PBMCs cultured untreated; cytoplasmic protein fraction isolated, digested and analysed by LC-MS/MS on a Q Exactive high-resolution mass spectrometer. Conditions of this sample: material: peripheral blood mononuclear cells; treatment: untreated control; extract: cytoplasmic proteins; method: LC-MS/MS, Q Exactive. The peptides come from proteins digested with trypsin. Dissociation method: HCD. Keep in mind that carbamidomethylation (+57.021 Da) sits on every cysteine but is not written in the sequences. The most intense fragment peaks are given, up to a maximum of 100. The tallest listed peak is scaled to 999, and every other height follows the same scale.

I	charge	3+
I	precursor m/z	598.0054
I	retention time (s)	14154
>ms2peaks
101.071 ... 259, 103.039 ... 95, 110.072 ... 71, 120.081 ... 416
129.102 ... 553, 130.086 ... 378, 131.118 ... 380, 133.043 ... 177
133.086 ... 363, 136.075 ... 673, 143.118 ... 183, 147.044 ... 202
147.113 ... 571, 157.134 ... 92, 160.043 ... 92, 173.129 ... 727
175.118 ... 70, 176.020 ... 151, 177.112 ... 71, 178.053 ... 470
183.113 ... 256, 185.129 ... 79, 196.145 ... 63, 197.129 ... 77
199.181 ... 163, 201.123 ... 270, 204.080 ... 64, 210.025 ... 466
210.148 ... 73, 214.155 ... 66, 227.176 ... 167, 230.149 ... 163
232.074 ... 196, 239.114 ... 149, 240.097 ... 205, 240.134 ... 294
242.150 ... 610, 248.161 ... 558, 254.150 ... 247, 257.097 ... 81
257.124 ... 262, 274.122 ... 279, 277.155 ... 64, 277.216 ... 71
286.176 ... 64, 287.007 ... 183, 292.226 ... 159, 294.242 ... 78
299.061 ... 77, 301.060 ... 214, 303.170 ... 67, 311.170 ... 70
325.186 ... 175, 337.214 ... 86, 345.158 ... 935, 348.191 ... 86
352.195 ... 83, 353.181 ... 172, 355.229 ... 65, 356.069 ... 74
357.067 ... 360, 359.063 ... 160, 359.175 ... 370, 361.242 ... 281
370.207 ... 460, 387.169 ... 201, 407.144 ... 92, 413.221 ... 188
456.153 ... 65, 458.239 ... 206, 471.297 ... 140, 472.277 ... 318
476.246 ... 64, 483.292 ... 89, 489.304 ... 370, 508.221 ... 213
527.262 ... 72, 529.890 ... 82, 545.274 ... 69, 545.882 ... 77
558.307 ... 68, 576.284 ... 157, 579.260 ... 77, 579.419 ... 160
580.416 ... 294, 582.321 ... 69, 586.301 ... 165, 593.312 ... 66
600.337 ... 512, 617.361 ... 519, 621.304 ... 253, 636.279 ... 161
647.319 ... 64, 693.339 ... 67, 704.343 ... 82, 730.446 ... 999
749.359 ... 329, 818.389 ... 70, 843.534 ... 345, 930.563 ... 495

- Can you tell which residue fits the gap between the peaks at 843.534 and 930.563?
  A residue mass of 87.032, that of serine (S), matches the observed gap of 87.029.

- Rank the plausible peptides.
  LCALYAGLSLLQQLTK (0.99)

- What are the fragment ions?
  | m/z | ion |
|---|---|
| 101.071 | immonium Q |
| 129.102 | y1-18 |
| 130.086 | y1-17 |
| 133.043 | immonium C(cam) |
| 136.075 | immonium Y |
| 147.113 | y1 |
| 230.149 | y2-18 |
| 242.150 | int. AGL |
| 248.161 | y2 |
| 274.122 | b2 |
| 345.158 | b3 |
| 348.191 | int. ALY |
| 361.242 | y3 |
| 370.207 | int. LQQ |
| 458.239 | b4 |
| 471.297 | y4-18 |
| 472.277 | y4-17 |
| 483.292 | int. LLQQ |
| 489.304 | y4 |
| 508.221 | int. CALY |
| 593.312 | a5 |
| 600.337 | y5-17 |
| 617.361 | y5 |
| 621.304 | b5 |
| 730.446 | y6 |
| 749.359 | b7 |
| 843.534 | y7 |
| 930.563 | y8 |